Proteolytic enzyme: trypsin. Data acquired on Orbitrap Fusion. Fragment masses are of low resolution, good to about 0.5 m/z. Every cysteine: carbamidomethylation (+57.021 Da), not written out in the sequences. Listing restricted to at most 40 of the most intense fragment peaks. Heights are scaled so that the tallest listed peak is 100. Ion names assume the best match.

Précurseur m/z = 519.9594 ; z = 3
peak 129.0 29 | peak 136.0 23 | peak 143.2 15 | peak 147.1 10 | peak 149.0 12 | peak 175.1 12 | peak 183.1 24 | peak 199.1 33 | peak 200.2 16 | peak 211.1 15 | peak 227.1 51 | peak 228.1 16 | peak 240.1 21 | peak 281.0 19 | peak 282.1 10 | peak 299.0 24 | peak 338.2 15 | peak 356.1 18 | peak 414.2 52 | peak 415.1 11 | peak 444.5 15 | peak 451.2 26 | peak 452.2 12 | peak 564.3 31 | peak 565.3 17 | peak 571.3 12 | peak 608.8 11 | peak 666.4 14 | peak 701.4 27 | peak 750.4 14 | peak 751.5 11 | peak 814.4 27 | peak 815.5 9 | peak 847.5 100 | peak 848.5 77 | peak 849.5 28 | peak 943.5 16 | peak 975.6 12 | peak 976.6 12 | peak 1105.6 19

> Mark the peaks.
175.1 y1 +R, 338.2 y2 +Y, 451.2 y3 +L, 564.3 y4 +L, 750.4 y6 +SV, 847.5 y7 +P, 975.6 y8 +K, 666.4 y11++ +PEE, 444.5 y11+++, 356.1 b6++, 211.1 b2-NH3, 136.0 imm. Y

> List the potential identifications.
LNPEEKPSVLLYR
How sure: almost certain